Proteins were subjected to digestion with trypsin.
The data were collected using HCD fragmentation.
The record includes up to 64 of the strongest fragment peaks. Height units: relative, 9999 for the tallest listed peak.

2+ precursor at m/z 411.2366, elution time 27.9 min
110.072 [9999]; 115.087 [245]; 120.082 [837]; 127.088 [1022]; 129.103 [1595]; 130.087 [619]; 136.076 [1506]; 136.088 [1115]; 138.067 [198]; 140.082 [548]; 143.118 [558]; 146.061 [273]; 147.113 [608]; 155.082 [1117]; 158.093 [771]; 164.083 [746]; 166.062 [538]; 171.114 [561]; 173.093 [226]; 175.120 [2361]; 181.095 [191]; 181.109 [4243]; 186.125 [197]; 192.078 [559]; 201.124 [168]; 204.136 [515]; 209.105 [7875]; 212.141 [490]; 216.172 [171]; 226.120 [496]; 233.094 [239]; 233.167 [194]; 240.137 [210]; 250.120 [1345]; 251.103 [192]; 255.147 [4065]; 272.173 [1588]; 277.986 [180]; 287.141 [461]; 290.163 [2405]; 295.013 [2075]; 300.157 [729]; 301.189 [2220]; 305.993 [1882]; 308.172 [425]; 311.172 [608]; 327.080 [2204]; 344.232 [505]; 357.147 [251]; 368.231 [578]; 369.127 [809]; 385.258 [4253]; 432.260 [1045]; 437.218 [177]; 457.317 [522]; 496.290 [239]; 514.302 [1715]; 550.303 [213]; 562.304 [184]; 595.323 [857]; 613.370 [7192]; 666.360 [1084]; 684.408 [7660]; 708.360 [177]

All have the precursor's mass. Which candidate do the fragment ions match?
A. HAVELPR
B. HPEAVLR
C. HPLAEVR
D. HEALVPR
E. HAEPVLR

A, HAVELPR.

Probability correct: 99%
Fragment annotation:
m/z 175.120: y1
m/z 272.173: y2
m/z 385.258: y3
m/z 514.302: y4
m/z 613.370: y5
m/z 684.408: y6
m/z 209.105: b2
m/z 308.172: b3
m/z 437.218: b4
m/z 550.303: b5
m/z 158.093: y1-NH3
m/z 255.147: y2-NH3
m/z 368.231: y3-NH3
m/z 496.290: y4-H2O
m/z 290.163: b3-H2O
m/z 181.109: a2
m/z 143.118: AV-CO internal
m/z 171.114: AV internal
m/z 300.157: AVE internal
m/z 110.072: imm H